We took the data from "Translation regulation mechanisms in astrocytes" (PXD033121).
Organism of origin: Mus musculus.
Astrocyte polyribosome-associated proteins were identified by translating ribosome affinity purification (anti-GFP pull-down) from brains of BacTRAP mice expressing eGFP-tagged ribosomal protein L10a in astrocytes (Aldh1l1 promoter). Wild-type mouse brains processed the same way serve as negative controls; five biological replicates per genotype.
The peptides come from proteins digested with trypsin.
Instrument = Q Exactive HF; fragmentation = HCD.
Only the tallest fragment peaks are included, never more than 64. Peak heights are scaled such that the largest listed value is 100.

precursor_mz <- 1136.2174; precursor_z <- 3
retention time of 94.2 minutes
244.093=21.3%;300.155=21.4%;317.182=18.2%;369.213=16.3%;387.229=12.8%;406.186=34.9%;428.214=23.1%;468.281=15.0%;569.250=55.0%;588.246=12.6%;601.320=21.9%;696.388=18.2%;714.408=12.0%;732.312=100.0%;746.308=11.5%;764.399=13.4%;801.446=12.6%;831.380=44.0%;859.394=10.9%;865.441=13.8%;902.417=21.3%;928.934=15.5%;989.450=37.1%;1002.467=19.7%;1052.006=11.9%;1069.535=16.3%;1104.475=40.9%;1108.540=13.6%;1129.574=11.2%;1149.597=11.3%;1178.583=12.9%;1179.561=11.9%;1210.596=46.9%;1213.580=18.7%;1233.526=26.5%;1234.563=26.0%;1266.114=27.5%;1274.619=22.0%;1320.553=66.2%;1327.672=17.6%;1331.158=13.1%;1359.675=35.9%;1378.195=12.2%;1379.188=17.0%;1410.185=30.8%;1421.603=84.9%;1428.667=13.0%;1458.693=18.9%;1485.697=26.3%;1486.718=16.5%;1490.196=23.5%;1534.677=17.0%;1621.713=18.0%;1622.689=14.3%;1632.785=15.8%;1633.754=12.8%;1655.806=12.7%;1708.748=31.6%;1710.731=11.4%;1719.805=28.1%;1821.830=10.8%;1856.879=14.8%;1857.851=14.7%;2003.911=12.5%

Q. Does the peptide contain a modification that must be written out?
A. Yes (carbamidomethylation on C5 and oxidation on M30).

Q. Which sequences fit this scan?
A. LADQC[Carbamidomethyl]TGLQGFLVFHSFGGGTGSGFTSLLM[Oxidation]ER
ID confidence: 0.90

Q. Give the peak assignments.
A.
- 300.155: b3
- 428.214: b4
- 588.246: b5
- 746.308: b7
- 764.399: y6
- 801.446: y7-CH4SO
- 859.394: b8
- 865.441: y7
- 928.934: y18²⁺
- 1002.467: y19²⁺
- 1052.006: y20²⁺
- 1069.535: y9
- 1108.540: y21²⁺
- 1149.597: y11-CH4SO
- 1178.583: y23-CH4SO²⁺
- 1210.596: y23²⁺
- 1213.580: y11
- 1266.114: y24-NH3²⁺
- 1274.619: y24²⁺
- 1327.672: y26-CH4SO²⁺
- 1331.158: y25²⁺
- 1359.675: y26²⁺
- 1378.195: y27-CH4SO²⁺
- 1410.185: y27²⁺
- 1428.667: y14
- 1485.697: y15
- 1490.196: y28²⁺
- 1632.785: y16
- 1655.806: y17-CH4SO
- 1719.805: y17
- 1856.879: y18
- 2003.911: y19

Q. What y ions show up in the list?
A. y6, y7, y9, y11, y14, y15, y16, y17, y18, y19, y20, y21, y23, y24, y25, y26, y27 and y28.